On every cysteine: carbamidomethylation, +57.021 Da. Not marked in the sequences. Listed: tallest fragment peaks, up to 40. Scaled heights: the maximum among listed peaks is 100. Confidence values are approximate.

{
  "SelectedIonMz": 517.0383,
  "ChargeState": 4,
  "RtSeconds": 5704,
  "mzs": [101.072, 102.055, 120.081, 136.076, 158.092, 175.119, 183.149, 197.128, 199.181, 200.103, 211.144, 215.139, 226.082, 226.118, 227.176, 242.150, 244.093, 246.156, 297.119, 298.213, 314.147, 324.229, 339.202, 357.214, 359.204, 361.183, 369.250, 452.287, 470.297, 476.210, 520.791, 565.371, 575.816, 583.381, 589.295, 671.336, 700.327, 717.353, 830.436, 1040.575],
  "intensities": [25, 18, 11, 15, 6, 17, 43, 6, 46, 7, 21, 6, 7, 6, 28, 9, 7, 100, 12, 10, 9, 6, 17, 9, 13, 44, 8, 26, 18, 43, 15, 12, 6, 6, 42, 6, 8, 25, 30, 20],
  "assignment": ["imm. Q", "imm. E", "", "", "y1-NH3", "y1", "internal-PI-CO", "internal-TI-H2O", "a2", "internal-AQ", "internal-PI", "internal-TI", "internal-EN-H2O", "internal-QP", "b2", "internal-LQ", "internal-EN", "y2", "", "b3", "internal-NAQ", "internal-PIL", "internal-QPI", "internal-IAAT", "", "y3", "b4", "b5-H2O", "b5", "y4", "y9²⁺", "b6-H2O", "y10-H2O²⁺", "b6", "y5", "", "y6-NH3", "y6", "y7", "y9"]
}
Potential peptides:
1. IIAATIENAQPILQIDN[Deamidated]AR: very strong, 99%
Mods: deamidation on N17
Molecular formula: C90H153N25O30
Theoretical neutral mass: 2064.1215 Da
Error: +1.2 ppm
Neutral mass: 2064.124 Da
Residues the ladder does not order: E7-Q10, P11-I12

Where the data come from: Species sampled: Homo sapiens. The sample: material: saliva; clinical group: healthy; fraction: 1. Protease: trypsin. Dissociation method: HCD.